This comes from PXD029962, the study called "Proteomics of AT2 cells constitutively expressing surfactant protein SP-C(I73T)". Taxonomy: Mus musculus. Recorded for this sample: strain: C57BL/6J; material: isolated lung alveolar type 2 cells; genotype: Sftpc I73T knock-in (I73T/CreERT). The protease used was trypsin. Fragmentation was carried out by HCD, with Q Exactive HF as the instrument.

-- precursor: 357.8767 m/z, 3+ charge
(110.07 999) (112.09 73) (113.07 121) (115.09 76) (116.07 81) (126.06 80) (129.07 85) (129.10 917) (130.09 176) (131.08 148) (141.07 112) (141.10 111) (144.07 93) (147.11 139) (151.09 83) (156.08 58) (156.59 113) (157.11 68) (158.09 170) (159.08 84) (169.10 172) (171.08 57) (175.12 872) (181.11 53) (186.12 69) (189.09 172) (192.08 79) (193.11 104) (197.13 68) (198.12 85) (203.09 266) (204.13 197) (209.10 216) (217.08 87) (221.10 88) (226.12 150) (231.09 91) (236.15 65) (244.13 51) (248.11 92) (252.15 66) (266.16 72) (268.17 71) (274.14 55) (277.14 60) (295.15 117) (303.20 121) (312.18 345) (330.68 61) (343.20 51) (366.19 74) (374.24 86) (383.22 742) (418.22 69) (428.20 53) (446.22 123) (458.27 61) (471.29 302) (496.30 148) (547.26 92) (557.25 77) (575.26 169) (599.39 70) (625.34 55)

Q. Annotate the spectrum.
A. 147.11 [y1], 204.13 [y2], 303.20 [y3], 374.24 [y4], 471.29 [y5], 236.15 [y5^2], 599.39 [y6], 159.08 [b2], 129.10 [y1-H2O], 130.09 [y1-NH3], 186.12 [y2-H2O], 141.07 [b2-H2O], 131.08 [a2]

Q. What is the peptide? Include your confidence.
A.
1. GTADKKPAVGK, confident

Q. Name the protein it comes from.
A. Large ribosomal subunit protein uL4 (Rpl4, Q9D8E6), residues 373 to 383.

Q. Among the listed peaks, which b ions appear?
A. b2.

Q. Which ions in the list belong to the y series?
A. y1, y2, y3, y4, y5 and y6.

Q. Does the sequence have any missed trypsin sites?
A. Cleavage was missed after K5, for a total of 1.